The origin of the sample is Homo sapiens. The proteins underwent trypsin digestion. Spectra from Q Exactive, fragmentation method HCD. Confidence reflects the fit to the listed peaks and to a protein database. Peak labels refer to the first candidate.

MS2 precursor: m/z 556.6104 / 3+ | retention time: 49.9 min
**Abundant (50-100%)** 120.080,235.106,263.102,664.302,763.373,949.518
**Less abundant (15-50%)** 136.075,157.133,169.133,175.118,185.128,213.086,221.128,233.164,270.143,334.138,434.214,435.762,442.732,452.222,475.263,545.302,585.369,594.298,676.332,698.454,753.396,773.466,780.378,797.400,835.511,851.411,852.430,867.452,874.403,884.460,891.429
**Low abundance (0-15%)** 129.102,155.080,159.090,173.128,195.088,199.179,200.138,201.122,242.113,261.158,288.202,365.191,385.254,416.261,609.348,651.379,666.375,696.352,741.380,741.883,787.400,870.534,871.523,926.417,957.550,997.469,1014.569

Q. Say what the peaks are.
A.
y1 +R	175.118
y2 +I	288.202
y3 +Q	416.261
y4 +E	545.302
y6 +SM	763.373
y7 +Q	891.429
b2 +HG	195.088
b4 +GL	365.191
b5 +S	452.222
b7 +PD	664.302
y7-NH3	874.403
b5-H2O	434.214

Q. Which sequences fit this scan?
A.
1) HGGLSPDLQSMEQIR: high

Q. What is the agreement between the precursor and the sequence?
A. m/z (calc) = 556.6105; error = -0.2 ppm.